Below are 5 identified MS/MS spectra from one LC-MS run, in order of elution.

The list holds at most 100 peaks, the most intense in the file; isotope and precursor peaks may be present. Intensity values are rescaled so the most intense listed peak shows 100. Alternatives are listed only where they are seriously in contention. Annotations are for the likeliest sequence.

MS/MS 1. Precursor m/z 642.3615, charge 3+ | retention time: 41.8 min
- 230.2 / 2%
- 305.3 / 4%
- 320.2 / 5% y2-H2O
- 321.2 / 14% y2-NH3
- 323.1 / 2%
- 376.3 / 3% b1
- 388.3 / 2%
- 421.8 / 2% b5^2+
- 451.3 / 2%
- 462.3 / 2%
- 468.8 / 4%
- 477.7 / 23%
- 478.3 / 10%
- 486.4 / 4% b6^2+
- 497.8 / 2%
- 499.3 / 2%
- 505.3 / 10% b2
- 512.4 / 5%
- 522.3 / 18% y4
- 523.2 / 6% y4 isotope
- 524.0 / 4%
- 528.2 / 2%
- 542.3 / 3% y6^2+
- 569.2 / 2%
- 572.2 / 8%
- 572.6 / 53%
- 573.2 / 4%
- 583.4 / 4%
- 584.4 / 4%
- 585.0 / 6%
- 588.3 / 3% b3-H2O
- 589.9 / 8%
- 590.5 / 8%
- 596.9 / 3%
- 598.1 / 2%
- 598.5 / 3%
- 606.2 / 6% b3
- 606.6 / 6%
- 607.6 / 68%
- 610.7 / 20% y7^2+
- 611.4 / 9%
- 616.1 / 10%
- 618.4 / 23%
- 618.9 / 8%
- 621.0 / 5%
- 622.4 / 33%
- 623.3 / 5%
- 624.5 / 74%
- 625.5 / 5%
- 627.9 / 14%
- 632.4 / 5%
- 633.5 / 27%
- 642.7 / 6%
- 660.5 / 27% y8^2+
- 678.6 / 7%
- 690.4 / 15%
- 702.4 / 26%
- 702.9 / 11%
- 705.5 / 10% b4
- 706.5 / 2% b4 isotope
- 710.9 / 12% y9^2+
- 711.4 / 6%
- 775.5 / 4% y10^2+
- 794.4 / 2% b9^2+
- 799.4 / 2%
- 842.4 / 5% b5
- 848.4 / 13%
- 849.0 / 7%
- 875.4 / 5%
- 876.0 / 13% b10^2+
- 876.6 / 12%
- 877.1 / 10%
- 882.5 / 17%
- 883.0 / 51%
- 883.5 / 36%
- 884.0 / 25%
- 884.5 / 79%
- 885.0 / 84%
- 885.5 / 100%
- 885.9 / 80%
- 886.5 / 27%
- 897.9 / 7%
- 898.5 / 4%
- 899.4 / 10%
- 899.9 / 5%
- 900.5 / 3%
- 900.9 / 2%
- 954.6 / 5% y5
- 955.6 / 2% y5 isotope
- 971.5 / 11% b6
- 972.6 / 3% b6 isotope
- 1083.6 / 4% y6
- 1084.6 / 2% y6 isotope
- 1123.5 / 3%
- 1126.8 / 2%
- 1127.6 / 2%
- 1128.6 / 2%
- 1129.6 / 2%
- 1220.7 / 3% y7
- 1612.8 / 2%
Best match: (tmtpro)-AETVHEK(tmtpro)PSYR
How sure: strong, 90%
Calculated monoisotopic mass: 1924.0664 Da
Precursor error: -1.9 ppm
Explained intensity: 15%
Bonds covered: 9 of 10
Organism: Streptomyces formicae

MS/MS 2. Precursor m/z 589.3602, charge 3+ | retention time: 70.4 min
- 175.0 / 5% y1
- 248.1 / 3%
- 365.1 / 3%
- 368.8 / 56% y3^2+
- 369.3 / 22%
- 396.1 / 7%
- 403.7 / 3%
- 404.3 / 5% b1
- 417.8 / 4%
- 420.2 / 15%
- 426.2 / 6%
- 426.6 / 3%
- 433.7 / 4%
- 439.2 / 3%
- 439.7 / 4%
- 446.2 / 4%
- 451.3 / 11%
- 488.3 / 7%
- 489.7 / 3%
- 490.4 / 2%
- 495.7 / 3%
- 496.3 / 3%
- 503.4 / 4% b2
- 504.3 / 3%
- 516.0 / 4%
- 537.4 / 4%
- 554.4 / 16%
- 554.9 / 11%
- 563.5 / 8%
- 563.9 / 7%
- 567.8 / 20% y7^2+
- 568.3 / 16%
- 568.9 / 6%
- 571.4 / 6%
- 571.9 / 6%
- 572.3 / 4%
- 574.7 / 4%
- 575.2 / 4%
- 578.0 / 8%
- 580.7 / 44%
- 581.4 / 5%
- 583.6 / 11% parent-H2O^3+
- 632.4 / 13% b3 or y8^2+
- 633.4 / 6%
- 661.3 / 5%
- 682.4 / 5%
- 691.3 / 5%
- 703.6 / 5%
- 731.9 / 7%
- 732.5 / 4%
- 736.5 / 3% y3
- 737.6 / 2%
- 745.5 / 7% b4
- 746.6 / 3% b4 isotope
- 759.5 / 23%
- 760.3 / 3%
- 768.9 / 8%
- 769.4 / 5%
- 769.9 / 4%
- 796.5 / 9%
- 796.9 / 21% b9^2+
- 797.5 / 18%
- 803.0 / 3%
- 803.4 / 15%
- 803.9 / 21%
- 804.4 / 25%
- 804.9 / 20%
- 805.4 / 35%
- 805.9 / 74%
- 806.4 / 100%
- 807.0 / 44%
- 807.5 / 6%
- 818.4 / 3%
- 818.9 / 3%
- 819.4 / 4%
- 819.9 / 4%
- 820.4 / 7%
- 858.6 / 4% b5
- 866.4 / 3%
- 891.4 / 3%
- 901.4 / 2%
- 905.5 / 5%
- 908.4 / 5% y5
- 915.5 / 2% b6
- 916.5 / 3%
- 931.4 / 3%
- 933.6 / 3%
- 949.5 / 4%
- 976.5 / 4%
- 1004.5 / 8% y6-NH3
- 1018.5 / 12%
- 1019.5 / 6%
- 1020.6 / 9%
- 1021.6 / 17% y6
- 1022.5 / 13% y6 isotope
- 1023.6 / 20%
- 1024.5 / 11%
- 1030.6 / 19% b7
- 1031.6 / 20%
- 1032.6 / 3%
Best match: (tmtpro)-VVELIGDK(tmtpro)ER
How sure: strong, 90%
Calculated monoisotopic mass: 1765.0595 Da
Precursor error: -0.4 ppm
Explained intensity: 20%
Bonds covered: 8 of 9
Organism: Streptomyces formicae

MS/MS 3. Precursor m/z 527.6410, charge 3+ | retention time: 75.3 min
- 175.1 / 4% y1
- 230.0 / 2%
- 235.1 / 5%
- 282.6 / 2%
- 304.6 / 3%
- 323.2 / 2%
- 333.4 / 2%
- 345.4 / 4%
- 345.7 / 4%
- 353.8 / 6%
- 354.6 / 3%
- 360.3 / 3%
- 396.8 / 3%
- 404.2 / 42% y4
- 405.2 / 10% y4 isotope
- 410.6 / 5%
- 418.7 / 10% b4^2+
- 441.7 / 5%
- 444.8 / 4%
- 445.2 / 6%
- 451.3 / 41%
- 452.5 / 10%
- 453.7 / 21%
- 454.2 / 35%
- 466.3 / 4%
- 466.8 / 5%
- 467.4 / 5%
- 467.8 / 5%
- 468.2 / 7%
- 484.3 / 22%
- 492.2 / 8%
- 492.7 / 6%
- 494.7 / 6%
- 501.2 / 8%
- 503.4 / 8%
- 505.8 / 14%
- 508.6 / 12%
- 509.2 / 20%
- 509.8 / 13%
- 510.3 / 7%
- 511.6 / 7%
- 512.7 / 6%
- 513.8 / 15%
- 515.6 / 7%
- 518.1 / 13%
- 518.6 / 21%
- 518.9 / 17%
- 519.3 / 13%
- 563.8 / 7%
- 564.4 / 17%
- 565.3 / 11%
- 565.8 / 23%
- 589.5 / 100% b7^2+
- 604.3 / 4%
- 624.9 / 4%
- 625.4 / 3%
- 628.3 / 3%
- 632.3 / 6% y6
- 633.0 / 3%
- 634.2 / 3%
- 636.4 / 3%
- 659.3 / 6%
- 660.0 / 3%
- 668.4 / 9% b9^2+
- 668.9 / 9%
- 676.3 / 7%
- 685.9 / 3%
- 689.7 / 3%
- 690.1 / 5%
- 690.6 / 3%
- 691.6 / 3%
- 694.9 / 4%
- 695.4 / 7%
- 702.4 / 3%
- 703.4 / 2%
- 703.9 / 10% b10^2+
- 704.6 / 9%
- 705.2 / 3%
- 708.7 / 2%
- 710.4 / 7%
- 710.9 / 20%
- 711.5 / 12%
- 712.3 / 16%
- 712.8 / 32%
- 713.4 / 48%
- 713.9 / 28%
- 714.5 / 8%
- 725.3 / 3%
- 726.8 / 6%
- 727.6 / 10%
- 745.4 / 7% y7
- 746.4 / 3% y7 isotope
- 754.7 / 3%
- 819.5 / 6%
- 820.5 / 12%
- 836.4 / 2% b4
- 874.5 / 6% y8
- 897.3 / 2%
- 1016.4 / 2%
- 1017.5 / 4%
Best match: (tmtpro)-FRVELLDASAR
How sure: very strong, 99%
Calculated monoisotopic mass: 1579.9007 Da
Precursor error: +0.3 ppm
Explained intensity: 21%
Bonds covered: 6 of 10
Organism: Streptomyces formicae

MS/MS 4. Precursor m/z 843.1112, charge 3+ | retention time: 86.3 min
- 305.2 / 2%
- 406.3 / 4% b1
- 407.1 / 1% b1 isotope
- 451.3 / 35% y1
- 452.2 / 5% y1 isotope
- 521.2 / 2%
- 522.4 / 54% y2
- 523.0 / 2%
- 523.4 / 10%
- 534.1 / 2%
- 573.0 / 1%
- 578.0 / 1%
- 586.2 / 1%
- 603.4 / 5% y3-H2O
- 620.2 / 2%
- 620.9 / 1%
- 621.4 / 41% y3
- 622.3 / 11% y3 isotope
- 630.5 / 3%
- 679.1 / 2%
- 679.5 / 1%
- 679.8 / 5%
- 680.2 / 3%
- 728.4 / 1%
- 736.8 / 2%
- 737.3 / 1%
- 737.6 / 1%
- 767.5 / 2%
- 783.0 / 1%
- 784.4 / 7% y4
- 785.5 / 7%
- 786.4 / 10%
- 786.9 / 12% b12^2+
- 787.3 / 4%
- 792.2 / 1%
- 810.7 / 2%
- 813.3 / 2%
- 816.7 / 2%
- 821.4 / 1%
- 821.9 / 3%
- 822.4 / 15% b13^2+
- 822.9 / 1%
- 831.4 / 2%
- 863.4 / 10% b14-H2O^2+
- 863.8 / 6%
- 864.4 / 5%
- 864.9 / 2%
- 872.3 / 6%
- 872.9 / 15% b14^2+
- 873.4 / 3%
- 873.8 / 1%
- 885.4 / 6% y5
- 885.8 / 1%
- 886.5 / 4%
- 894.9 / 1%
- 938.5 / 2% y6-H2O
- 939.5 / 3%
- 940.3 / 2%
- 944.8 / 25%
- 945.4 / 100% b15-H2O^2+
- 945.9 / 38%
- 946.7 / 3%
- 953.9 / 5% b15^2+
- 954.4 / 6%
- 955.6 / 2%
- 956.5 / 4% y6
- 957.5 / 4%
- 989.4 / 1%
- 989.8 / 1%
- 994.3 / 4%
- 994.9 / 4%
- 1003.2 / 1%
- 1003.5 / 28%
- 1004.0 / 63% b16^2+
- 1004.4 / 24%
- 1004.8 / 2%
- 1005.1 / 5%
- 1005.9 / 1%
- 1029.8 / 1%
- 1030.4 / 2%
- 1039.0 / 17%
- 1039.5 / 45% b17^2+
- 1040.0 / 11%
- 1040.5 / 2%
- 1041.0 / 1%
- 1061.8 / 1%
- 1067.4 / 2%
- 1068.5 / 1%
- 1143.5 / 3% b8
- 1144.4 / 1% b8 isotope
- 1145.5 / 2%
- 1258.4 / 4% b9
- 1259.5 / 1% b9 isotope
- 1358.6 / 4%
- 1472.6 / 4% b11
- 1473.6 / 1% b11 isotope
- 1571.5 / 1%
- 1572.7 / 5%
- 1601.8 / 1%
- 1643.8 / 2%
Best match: (tmtpro)-TPDGYTGFDVDVATYVAK(tmtpro)
How sure: very strong, 99%
Calculated monoisotopic mass: 2526.3139 Da
Precursor error: -0.8 ppm
Explained intensity: 59%
Bonds covered: 10 of 17
Organism: Streptomyces formicae

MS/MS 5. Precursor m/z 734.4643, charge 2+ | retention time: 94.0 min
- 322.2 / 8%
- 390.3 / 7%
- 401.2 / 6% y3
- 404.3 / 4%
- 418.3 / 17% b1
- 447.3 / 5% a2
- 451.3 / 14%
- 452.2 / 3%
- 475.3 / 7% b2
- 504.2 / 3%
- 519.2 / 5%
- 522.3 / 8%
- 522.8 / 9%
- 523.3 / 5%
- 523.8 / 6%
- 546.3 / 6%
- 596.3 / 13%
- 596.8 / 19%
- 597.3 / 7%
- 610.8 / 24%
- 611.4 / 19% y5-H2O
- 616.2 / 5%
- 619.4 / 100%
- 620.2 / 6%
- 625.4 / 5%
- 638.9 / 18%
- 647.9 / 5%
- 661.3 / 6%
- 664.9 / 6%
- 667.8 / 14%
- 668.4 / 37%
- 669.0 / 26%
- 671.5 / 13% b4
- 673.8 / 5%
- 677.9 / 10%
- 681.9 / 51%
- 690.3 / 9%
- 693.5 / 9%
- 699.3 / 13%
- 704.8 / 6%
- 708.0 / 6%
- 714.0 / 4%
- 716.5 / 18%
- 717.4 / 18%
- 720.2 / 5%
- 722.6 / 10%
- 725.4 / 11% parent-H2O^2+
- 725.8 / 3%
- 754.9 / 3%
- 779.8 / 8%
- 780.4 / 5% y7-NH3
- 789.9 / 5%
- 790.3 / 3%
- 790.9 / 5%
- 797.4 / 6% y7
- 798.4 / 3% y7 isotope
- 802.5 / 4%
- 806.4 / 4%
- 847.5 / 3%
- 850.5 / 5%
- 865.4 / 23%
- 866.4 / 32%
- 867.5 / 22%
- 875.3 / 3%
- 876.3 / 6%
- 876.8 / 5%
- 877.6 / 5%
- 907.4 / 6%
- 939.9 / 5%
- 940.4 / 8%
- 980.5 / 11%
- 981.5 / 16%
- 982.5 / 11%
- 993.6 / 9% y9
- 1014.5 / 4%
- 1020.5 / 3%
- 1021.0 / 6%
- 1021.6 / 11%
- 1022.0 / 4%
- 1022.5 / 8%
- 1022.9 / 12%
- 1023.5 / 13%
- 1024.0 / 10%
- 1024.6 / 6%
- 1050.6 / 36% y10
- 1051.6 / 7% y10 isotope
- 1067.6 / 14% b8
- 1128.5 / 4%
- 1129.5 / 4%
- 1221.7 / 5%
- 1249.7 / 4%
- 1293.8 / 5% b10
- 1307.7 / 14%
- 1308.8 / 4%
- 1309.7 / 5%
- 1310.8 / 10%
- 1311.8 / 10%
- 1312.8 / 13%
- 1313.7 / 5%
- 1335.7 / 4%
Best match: (tmtpro)-IGPVPALDLIR
How sure: strong, 90%
Calculated monoisotopic mass: 1466.9145 Da
Precursor error: -0.3 ppm
Explained intensity: 15%
Bonds covered: 5 of 10
Organism: Streptomyces formicae

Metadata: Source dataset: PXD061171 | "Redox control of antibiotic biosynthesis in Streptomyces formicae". organism=Streptomyces formicae. Recorded for this sample: material: whole-cell biomass; medium: SFM agar; time: 5 days growth. Digestion of the proteins employed trypsin. MS/MS on Orbitrap Eclipse, fragmentation by CID. Fragment m/z values are accurate only to about 0.5.